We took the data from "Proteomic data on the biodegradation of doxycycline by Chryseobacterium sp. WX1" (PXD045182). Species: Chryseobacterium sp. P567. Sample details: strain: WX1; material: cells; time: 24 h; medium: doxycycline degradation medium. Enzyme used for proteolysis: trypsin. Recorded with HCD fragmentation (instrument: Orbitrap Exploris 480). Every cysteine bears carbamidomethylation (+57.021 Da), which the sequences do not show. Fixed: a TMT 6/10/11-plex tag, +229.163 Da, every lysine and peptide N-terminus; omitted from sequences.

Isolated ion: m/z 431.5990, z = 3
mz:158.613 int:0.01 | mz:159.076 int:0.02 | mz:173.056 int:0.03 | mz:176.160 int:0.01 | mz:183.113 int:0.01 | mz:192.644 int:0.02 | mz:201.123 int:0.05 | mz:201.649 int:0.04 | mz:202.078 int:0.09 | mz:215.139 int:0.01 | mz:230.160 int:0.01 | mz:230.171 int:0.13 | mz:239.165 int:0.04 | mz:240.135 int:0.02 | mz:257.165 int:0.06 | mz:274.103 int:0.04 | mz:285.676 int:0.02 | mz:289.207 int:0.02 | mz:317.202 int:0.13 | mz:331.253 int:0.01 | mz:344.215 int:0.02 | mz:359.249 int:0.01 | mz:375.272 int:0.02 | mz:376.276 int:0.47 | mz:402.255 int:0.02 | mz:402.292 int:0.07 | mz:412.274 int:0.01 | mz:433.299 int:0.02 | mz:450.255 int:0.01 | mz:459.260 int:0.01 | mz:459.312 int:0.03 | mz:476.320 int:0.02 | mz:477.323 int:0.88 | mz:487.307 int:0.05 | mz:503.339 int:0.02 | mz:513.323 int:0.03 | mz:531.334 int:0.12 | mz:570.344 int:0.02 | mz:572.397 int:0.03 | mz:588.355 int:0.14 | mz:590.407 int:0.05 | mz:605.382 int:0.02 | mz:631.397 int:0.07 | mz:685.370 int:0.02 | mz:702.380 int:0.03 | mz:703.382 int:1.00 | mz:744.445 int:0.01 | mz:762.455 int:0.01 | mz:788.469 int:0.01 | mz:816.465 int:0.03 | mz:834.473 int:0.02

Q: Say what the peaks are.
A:
159.076  TG internal
173.056  GD internal
215.139  IT internal
230.160  y2-18^2+
230.171  intact tag
239.165  y2^2+
274.103  TGD internal
289.207  a1
317.202  b1
344.215  y4-18^2+
359.249  y1-17
376.276  y1
402.292  a2
412.274  b2-18
459.312  y2-18
477.323  y2
503.339  a3
513.323  b3-18
531.334  b3
570.344  b4-18
572.397  y3-18
588.355  b4
590.407  y3
685.370  b5-18
703.382  b5
744.445  y5-18
762.455  y5
788.469  a6
816.465  b6

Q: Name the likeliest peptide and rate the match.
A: SITGDITK 99%